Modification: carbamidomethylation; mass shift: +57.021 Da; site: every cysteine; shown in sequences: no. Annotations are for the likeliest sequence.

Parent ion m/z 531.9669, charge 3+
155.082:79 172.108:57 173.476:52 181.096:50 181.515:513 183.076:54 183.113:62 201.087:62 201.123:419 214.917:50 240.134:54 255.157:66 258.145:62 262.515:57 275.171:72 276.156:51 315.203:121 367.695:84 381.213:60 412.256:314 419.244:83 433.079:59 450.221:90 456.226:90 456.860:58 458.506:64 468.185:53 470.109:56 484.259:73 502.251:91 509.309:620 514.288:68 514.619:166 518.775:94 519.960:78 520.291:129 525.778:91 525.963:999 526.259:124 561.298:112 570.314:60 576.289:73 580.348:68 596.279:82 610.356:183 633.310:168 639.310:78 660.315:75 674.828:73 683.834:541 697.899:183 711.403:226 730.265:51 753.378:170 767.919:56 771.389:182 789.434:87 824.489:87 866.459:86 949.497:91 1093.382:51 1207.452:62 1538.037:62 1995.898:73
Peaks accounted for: y3 +PAK (315.203) | y4 +P (412.256) | y5 +P (509.309) | y5 2+ (255.157) | y6 +T (610.356) | y7 +T (711.403) | y8 +L (824.489) | y13 2+ (697.899) | y2-NH3 (201.123) | b2-NH3 (183.076) | b6-H2O (639.310) | b7-NH3 (753.378) | b8-NH3 (866.459) | b9-NH3 2+ (484.259) | a2 (172.108) | precursor-H2O 3+ (525.963) | int. AE (201.087) | int. EK-H2O (240.134) | int. EK (258.145)
Sequence: QAAEEKLLTTPPPAK
Chance of being right: 0.99
PTMs: none; Calculated monoisotopic mass: 1592.8774 Da; Precursor error: +0.9 ppm; Explained intensity: 47%; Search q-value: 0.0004; Observed mass: 1592.879 Da

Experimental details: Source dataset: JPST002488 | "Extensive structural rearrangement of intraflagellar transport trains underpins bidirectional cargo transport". Sampled organism(s): Chlamydomonas reinhardtii. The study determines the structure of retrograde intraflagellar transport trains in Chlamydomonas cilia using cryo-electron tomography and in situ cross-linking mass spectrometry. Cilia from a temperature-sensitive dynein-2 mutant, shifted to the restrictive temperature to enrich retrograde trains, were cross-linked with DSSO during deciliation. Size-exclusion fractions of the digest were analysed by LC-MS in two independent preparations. The protease here was trypsin. Note that the instrument was Orbitrap Eclipse.